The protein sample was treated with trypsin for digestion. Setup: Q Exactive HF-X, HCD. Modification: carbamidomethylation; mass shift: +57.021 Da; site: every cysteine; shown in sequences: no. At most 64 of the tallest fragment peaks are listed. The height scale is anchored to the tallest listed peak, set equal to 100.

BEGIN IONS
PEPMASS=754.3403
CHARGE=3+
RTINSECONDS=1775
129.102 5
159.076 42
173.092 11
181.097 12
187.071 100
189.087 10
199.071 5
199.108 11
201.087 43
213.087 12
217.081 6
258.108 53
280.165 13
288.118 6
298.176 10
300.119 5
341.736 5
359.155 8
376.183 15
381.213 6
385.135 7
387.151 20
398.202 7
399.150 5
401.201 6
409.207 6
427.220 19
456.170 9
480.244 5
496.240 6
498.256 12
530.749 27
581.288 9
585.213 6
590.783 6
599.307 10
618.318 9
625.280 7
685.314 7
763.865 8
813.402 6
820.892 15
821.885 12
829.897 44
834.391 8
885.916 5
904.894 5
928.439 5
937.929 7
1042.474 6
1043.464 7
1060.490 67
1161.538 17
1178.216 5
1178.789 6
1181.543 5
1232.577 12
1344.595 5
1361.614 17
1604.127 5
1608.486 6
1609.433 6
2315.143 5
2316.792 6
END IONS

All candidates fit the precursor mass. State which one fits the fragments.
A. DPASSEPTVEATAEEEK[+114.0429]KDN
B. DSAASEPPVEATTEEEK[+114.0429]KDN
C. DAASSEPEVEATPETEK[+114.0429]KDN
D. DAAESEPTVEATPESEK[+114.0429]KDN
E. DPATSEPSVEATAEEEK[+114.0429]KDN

Choice D, DAAESEPTVEATPESEK[+114.0429]KDN.

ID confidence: very high
Interpreted peaks:
187.071: b_2
1060.490: y_8
258.108: b_3
829.897: y_14^2
201.087: internal-AE
159.076: a_2
530.749: y_8^2
387.151: b_4
427.220: internal-EPTV
1361.614: y_11
1161.538: y_9
376.183: y_3
820.892: y_14-H2O^2
280.165: internal-PTV-H2O
1232.577: y_10
181.097: internal-PT-H2O
498.256: internal-PTVEA
173.092: internal-AT
199.108: internal-PT
298.176: internal-PTV
189.087: internal-ES-CO
599.307: internal-PTVEAT
618.318: y_4
456.170: b_5-H2O
359.155: y_3-NH3
834.391: y_6
1043.464: y_8-NH3
685.314: internal-PESEK[+114.0429]
937.929: y_16^2
1042.474: y_8-H2O
288.118: internal-AES
401.201: internal-TVEA
217.081: internal-ES
585.213: b_6-H2O
1344.595: y_11-NH3
199.071: internal-ES-H2O